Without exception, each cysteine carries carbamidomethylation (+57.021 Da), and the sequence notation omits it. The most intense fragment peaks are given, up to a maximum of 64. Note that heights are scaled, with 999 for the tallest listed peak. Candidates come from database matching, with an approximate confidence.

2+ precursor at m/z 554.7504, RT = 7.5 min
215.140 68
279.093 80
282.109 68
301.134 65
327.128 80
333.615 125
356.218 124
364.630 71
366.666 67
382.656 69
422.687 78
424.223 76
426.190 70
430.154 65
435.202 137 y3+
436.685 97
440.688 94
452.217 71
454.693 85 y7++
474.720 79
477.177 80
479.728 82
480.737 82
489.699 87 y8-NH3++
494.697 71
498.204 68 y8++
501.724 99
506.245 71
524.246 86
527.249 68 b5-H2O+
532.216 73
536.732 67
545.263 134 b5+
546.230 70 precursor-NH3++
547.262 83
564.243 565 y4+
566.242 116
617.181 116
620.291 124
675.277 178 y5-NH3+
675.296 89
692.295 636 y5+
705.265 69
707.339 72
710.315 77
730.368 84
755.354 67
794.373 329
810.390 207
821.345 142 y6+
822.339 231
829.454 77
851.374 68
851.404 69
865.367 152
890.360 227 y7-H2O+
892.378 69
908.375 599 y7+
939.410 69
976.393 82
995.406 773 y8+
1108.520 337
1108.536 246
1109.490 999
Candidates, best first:
1) LSSEQEEMR	confident
Mods: none | Monoisotopic mass: 1107.4866 Da | Precursor mass error: -0.4 ppm | Share of listed intensity explained: 39% | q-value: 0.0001 | Protein: Nuclear mRNA export protein SAC3 (SAC3, P46674) | Location: 692-700

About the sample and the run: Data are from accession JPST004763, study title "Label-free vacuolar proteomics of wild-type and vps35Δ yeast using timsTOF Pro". Source organism: Saccharomyces cerevisiae. Conditions of this sample: strain: BY4741; material: isolated vacuoles; genotype: vps35 deletion; time: stationary phase. Enzymatic digestion was performed using trypsin. Measured on timsTOF Pro.